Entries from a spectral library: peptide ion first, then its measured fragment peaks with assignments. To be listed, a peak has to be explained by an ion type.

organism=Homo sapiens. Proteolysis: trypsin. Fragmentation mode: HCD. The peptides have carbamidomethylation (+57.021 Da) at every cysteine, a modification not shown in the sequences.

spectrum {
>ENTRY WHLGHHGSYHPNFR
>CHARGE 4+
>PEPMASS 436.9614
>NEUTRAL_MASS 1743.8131
Peak           Ion m/z        rel. int. (%)  Ion
===========================================================
1              110.072        84             immonium H
2              120.081        3              immonium F
3              136.076        6              immonium Y
4              159.092        34             immonium W
5              167.094        3              GH-28 internal
6              175.119        14             y1
7              195.088        15             GH internal
8              212.103        8              PN internal
9              223.156        7              HL-28 internal
10             224.119        9              y5^3
11             251.151        9              HL internal
12             258.632        6              y4-17^2
13             267.145        35             y4^2
14             305.160        3              y2-17
15             308.173        5              HLG internal
16             322.188        18             y2
17             324.146        25             b2
18             335.675        4              y5^2
19             359.171        3              b9^3
20             372.179        3              y9^3
21             419.204        10             y3-17
22             480.229        5              y8-18^2
23             489.232        4              y8^2
24             516.257        9              y4-17
25             533.284        100            y4
26             548.758        4              y9-18^2
27             549.259        4              y9-18^2 13C
28             557.763        3              y9^2
29             631.309        3              b5
30             670.343        5              y5
31             833.408        3              y6
32             902.421        3              y7-18
33             977.460        6              y8
}
Assignment confidence: 99%